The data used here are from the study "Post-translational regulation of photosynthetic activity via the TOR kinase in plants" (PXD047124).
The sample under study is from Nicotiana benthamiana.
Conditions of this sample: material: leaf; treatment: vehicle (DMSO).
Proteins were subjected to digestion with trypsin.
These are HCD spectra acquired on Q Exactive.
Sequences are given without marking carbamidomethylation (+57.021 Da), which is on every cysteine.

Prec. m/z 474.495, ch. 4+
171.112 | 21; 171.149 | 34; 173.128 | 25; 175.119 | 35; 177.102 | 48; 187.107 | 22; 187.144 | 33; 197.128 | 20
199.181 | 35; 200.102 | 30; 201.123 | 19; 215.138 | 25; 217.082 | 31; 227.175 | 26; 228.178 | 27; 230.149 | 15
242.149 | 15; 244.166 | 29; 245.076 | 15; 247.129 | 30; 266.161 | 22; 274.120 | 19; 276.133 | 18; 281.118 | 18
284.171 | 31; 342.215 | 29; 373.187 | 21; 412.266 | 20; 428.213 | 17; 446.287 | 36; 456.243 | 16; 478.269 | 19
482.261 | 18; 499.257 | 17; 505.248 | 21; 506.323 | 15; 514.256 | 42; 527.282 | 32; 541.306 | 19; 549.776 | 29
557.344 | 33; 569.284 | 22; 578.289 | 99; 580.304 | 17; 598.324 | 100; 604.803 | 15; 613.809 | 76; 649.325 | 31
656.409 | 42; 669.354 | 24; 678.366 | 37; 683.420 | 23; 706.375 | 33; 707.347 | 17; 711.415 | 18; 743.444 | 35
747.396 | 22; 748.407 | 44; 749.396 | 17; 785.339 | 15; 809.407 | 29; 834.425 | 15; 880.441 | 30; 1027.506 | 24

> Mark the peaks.
- 284.171: y2 +HK
- 412.266: y3 +K
- 541.306: y4 +E
- 678.366: y5 +H
- 809.407: y6 +M
- 880.441: y7 +A
- 1027.506: y8 +F
- 514.256: y8++
- 549.776: y9++ +A
- 578.289: y10++ +G
- 613.809: y11++ +A
- 649.325: y12++ +A
- 580.304: y17+++
- 456.243: b5
- 527.282: b6 +A
- 598.324: b7 +A
- 669.354: b8 +A
- 266.161: y2-H2O
- 505.248: y8-H2O++
- 569.284: y10-H2O++
- 604.803: y11-H2O++
- 200.102: int. GAA
- 242.149: int. LGA
- 276.133: int. GAF

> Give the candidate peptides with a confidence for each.
VGELGAAAAGAFAMHEKHK (0.99)